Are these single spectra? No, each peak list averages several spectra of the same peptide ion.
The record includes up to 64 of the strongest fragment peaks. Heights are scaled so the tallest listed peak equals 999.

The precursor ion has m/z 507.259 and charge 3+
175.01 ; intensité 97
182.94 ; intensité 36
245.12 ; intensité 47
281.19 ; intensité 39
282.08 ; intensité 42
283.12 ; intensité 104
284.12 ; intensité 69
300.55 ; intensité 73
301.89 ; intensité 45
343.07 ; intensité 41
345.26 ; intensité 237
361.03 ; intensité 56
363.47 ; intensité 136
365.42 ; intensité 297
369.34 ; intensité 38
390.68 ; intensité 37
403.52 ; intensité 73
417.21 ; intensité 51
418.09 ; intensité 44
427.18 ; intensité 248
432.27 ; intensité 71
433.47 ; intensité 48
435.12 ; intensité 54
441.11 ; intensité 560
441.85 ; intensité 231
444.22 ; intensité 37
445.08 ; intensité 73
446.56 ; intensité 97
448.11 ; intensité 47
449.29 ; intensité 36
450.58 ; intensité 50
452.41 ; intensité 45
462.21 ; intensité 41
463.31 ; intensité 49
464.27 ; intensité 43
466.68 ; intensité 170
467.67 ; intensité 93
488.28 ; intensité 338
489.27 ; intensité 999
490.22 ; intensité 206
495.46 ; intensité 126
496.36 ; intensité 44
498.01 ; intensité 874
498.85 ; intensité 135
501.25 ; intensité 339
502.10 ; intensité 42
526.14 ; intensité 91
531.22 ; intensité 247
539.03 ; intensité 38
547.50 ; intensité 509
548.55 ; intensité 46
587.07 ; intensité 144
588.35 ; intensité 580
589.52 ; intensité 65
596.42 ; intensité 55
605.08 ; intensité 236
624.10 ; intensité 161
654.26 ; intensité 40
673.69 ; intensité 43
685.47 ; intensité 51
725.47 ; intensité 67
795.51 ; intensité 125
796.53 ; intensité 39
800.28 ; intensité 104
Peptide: Q(pyro)AEDVIRHGADAVR [99%]
Modified residues: cyclisation to pyroglutamate on Q1; Matched intensity: 57%; Bonds covered: 11 of 13
Peak identities:
175.01 ; intensité 97 y1
182.94 ; intensité 36 ?
245.12 ; intensité 47 ?
281.19 ; intensité 39 ?
282.08 ; intensité 42 ?
283.12 ; intensité 104 ?
284.12 ; intensité 69 ?
300.55 ; intensité 73 ?
301.89 ; intensité 45 ?
343.07 ; intensité 41 ?
345.26 ; intensité 237 y3
361.03 ; intensité 56 ?
363.47 ; intensité 136 y7^2
365.42 ; intensité 297 y10^3
369.34 ; intensité 38 ?
390.68 ; intensité 37 ?
403.52 ; intensité 73 ?
417.21 ; intensité 51 ?
418.09 ; intensité 44 ?
427.18 ; intensité 248 b4
432.27 ; intensité 71 ?
433.47 ; intensité 48 ?
435.12 ; intensité 54 ?
441.11 ; intensité 560 y8^2
441.85 ; intensité 231 ?
444.22 ; intensité 37 ?
445.08 ; intensité 73 ?
446.56 ; intensité 97 y12^3
448.11 ; intensité 47 ?
449.29 ; intensité 36 ?
450.58 ; intensité 50 ?
452.41 ; intensité 45 ?
462.21 ; intensité 41 ?
463.31 ; intensité 49 ?
464.27 ; intensité 43 ?
466.68 ; intensité 170 b8^2
467.67 ; intensité 93 ?
488.28 ; intensité 338 ?
489.27 ; intensité 999 ?
490.22 ; intensité 206 ?
495.46 ; intensité 126 b9^2
496.36 ; intensité 44 ?
498.01 ; intensité 874 y9^2
498.85 ; intensité 135 ?
501.25 ; intensité 339 p-18^3
502.10 ; intensité 42 ?
526.14 ; intensité 91 b5
531.22 ; intensité 247 y5 or b10^2
539.03 ; intensité 38 ?
547.50 ; intensité 509 y10^2
548.55 ; intensité 46 ?
587.07 ; intensité 144 ?
588.35 ; intensité 580 y6
589.52 ; intensité 65 y6 isotope
596.42 ; intensité 55 ?
605.08 ; intensité 236 y11^2
624.10 ; intensité 161 b12^2
654.26 ; intensité 40 ?
673.69 ; intensité 43 ?
685.47 ; intensité 51 ?
725.47 ; intensité 67 y7
795.51 ; intensité 125 b7
796.53 ; intensité 39 b7 isotope
800.28 ; intensité 104 ?

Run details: The sample comes from Plasmodium falciparum. Which fragmentation method? CID. Low-resolution MS/MS; allow 0.5 m/z on fragment masses.